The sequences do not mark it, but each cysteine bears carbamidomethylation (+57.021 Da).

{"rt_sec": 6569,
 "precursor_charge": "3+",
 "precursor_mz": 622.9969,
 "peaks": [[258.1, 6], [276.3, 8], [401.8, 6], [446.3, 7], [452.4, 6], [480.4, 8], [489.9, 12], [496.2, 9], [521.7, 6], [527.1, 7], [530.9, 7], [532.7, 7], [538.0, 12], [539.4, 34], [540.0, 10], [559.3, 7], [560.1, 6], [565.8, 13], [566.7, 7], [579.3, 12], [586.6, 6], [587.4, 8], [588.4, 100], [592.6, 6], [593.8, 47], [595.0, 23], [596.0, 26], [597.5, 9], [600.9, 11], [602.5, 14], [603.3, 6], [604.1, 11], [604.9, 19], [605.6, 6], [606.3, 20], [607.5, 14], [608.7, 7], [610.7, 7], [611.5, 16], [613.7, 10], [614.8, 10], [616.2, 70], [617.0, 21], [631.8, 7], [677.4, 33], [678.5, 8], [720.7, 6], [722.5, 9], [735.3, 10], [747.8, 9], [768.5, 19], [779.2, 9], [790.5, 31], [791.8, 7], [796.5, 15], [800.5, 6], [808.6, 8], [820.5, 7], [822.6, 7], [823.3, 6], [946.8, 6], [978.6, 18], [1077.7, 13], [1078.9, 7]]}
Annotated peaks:
mz,ion
276.3,y2
446.3,y4
606.3,y5
677.4,y6
790.5,y7
978.6,b10
489.9,b10++
1077.7,b11
539.4,b11++
596.0,b12++
796.5,b16++
588.4,y5-H2O
452.4,b9-H2O++
678.5,y6 M+1
1078.9,b11 M+1
Ranking:
1. [Carbamyl]-VSHALAEGLGVIACIGEK - 70%
Observed mass: 1865.969 Da

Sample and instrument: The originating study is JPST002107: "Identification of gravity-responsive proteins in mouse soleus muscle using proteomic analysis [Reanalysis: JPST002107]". Biological source: Mus musculus. Soleus muscle proteins, apparently split into soluble and insoluble fractions, tryptic digestion, LC-MS/MS data-dependent acquisition on LTQ Orbitrap Elite; Mascot search against UniProt, 1% FDR; label-free quantification in Progenesis. Enzymatic digestion was performed using trypsin. Peptides were fragmented with CID and the spectra were recorded on LTQ Orbitrap Elite. Fragment tolerance: 0.5 m/z.